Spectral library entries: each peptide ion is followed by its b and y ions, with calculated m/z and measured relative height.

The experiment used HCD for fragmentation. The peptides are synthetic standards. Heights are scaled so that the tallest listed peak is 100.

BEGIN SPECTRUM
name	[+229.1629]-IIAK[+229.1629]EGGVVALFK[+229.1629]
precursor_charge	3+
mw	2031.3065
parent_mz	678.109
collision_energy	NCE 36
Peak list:
343.254 | 93 (b1),
376.276 | 67 (y1),
442.820 | 13 (b4++),
456.338 | 38 (b2),
507.342 | 35 (b5++),
523.344 | 66 (y2),
527.375 | 15 (b3),
535.852 | 18 (b6++),
564.363 | 61 (b7++),
613.897 | 100 (b8++),
636.428 | 41 (y3),
663.431 | 95 (b9++),
698.950 | 97 (b10++),
707.465 | 62 (y4),
753.476 | 23 (y10++),
755.492 | 46 (b11++),
788.995 | 42 (y11++),
806.534 | 44 (y5),
829.026 | 12 (b12++),
845.537 | 69 (y12++),
905.602 | 9 (y6),
962.624 | 11 (y7),
1019.645 | 31 (y8),
1070.697 | 7 (b6),
1127.719 | 5 (b7),
1148.688 | 19 (y9),
1226.787 | 9 (b8),
1325.856 | 7 (b9),
1396.893 | 8 (b10),
1509.977 | 4 (b11)
END SPECTRUM

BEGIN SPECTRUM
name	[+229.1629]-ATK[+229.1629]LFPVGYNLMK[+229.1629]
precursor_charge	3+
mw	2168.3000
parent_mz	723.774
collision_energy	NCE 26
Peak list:
301.207 | 4 (b1),
376.276 | 11 (y1),
436.802 | 12 (b4++),
507.316 | 22 (y2),
510.336 | 100 (b5++),
558.863 | 4 (b6++),
575.828 | 22 (y8++),
608.397 | 43 (b7++),
620.400 | 12 (y3),
636.908 | 13 (b8++),
718.439 | 88 (b9++),
734.443 | 21 (y4),
775.461 | 35 (b10++),
832.003 | 35 (b11++),
897.507 | 23 (y5),
935.057 | 7 (y12++),
954.528 | 33 (y6),
1019.665 | 14 (b5),
1053.596 | 7 (y7),
1150.649 | 53 (y8)
END SPECTRUM

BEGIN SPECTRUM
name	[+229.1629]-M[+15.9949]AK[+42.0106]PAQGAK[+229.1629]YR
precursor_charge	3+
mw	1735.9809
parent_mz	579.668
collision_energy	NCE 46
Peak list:
175.119 | 47 (y1),
338.182 | 8 (y2),
377.206 | 8 (b1),
476.282 | 6 (y6++),
560.327 | 95 (y8++),
618.348 | 15 (b3),
645.380 | 25 (y9++),
680.899 | 18 (y10++),
766.477 | 6 (y4),
823.499 | 28 (y5),
951.557 | 16 (y6),
1022.594 | 19 (y7),
1119.647 | 100 (y8)
END SPECTRUM

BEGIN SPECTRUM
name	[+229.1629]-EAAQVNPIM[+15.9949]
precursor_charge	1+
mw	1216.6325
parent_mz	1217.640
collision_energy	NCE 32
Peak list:
166.053 | 6 (y1),
279.137 | 3 (y2),
359.213 | 17 (b1),
376.190 | 16 (y3),
430.250 | 22 (b2),
490.233 | 5 (y4),
501.287 | 39 (b3),
629.346 | 100 (b4),
728.414 | 58 (b5),
842.457 | 70 (b6),
939.510 | 6 (b7),
1052.594 | 4 (b8)
END SPECTRUM

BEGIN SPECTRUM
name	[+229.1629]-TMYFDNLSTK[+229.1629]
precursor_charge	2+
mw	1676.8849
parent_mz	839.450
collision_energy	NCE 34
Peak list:
331.218 | 79 (b1),
376.276 | 67 (y1),
462.258 | 77 (b2),
477.323 | 48 (y2),
564.355 | 76 (y3),
625.322 | 61 (b3),
677.440 | 24 (y4),
772.390 | 25 (b4),
791.482 | 91 (y5),
887.417 | 100 (b5),
906.509 | 35 (y6),
1001.460 | 32 (b6),
1053.578 | 35 (y7),
1114.544 | 28 (b7),
1201.576 | 16 (b8),
1216.641 | 29 (y8),
1302.624 | 5 (b9),
1347.682 | 24 (y9)
END SPECTRUM

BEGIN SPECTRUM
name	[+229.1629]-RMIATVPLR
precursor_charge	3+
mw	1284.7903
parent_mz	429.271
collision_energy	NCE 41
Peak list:
175.119 | 100 (y1),
193.132 | 8 (y3++),
193.639 | 43 (b1++),
259.160 | 12 (b2++),
288.203 | 11 (y2),
293.190 | 6 (y5++),
315.702 | 5 (b3++),
351.220 | 14 (b4++),
385.256 | 60 (y3),
401.744 | 51 (b5++),
451.278 | 19 (b6++),
484.324 | 14 (y4),
499.805 | 2 (b7++),
517.312 | 4 (b2),
585.372 | 25 (y5),
630.396 | 5 (b3),
656.409 | 21 (y6),
701.433 | 6 (b4),
769.493 | 7 (y7),
802.481 | 17 (b5),
900.534 | 8 (y8),
901.549 | 8 (b6)
END SPECTRUM

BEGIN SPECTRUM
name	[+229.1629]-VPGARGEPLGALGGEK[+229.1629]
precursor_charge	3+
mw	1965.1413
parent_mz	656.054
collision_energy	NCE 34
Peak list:
329.239 | 76 (b1),
355.729 | 9 (b5++),
366.726 | 3 (y5++),
376.276 | 17 (y1),
384.240 | 2 (b6++),
448.761 | 52 (b7++),
497.288 | 2 (b8++),
505.318 | 3 (y2),
535.824 | 6 (y9++),
553.830 | 7 (b9++),
554.350 | 5 (b4),
562.340 | 11 (y3),
582.340 | 7 (b10++),
617.859 | 16 (b11++),
619.361 | 41 (y4),
674.401 | 16 (b12++),
702.912 | 6 (b13++),
731.422 | 2 (b14++),
732.445 | 11 (y5),
742.425 | 1 (y13++),
770.936 | 2 (y14++),
795.944 | 6 (b15++),
803.482 | 3 (y6),
819.462 | 100 (y15++),
860.504 | 9 (y7),
896.515 | 5 (b7),
973.588 | 2 (y8),
1070.641 | 11 (y9)
END SPECTRUM

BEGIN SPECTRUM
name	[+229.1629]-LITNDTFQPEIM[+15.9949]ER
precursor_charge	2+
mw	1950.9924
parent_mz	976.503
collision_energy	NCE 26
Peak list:
175.119 | 38 (y1),
304.162 | 5 (y2),
343.254 | 87 (b1),
451.197 | 6 (y3),
456.338 | 76 (b2),
557.386 | 25 (b3),
564.281 | 19 (y4),
671.429 | 16 (b4),
786.456 | 100 (b5),
790.376 | 41 (y6),
887.504 | 20 (b6),
918.435 | 11 (y7),
1034.572 | 25 (b7),
1065.503 | 8 (y8),
1162.631 | 72 (b8),
1166.551 | 40 (y9),
1281.578 | 7 (y10),
1388.726 | 19 (b10),
1395.621 | 9 (y11),
1496.669 | 21 (y12),
1501.810 | 9 (b11),
1609.753 | 15 (y13),
1777.888 | 4 (b13)
END SPECTRUM

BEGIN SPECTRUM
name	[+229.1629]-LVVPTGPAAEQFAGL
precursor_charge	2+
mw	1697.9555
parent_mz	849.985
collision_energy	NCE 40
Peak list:
132.102 | 3 (y1),
189.123 | 5 (y2),
260.160 | 1 (y3),
343.254 | 32 (b1),
442.323 | 71 (b2),
541.391 | 100 (b3),
638.444 | 2 (b4),
739.492 | 13 (b5),
796.513 | 52 (b6),
964.603 | 6 (b8),
1035.640 | 3 (b9),
1164.683 | 2 (b10)
END SPECTRUM

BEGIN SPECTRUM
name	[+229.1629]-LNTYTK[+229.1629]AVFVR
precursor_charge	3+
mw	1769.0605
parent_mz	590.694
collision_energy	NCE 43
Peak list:
175.119 | 100 (y1),
274.187 | 10 (y2),
343.254 | 32 (b1),
421.256 | 13 (y3),
457.297 | 26 (b2),
474.813 | 3 (y6++),
520.324 | 9 (y4),
525.337 | 4 (y7++),
558.345 | 35 (b3),
590.361 | 47 (b6++),
591.361 | 46 (y5),
606.869 | 6 (y8++),
625.879 | 54 (b7++),
657.393 | 9 (y9++),
675.413 | 28 (b8++),
714.414 | 15 (y10++),
721.408 | 12 (b4),
748.948 | 8 (b9++),
798.482 | 9 (b10++),
822.456 | 9 (b5),
948.619 | 2 (y6),
1049.667 | 4 (y7),
1212.730 | 3 (y8),
1313.778 | 3 (y9)
END SPECTRUM

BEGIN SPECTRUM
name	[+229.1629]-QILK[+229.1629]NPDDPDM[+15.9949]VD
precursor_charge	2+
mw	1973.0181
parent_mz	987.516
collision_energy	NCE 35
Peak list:
358.229 | 16 (b1),
471.313 | 17 (b2),
576.879 | 3 (b6++),
584.397 | 7 (b3),
592.228 | 3 (y5),
634.392 | 30 (b7++),
691.906 | 100 (b8++),
740.432 | 2 (b9++),
797.946 | 31 (b10++),
871.463 | 4 (b11++),
919.335 | 1 (y8),
920.998 | 2 (b12++),
941.655 | 6 (b4),
1055.698 | 8 (b5),
1267.777 | 2 (b7),
1382.804 | 6 (b8)
END SPECTRUM

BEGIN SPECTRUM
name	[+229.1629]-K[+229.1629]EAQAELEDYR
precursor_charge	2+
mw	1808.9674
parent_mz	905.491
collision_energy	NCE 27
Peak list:
175.119 | 6 (y1),
338.182 | 100 (y2),
453.209 | 7 (y3),
587.428 | 5 (b1),
679.390 | 2 (b8++),
695.336 | 7 (y5),
716.471 | 6 (b2),
736.904 | 6 (b9++),
787.508 | 3 (b3),
818.435 | 5 (b10++),
895.416 | 2 (y7),
915.566 | 3 (b4),
986.604 | 2 (b5),
1094.511 | 4 (y9),
1115.646 | 5 (b6),
1223.554 | 4 (y10),
1357.773 | 5 (b8),
1472.800 | 45 (b9),
1635.863 | 2 (b10)
END SPECTRUM

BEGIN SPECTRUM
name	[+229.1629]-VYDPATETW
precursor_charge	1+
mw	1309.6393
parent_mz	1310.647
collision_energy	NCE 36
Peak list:
205.097 | 2 (y1),
306.145 | 4 (y2),
329.239 | 36 (b1),
492.302 | 18 (b2),
607.329 | 100 (b3),
704.382 | 4 (b4),
775.419 | 8 (b5),
876.466 | 3 (b6),
1005.509 | 4 (b7)
END SPECTRUM

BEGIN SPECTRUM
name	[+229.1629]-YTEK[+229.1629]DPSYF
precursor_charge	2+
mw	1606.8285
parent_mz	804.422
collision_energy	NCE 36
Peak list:
329.150 | 2 (y2),
393.234 | 9 (b1),
490.794 | 4 (b4++),
494.281 | 5 (b2),
513.234 | 2 (y4),
548.308 | 100 (b5++),
596.834 | 2 (b6++),
623.324 | 8 (b3),
640.350 | 15 (b7++),
721.882 | 4 (b8++),
985.519 | 3 (y6),
1095.609 | 4 (b5),
1114.562 | 2 (y7),
1215.609 | 4 (y8)
END SPECTRUM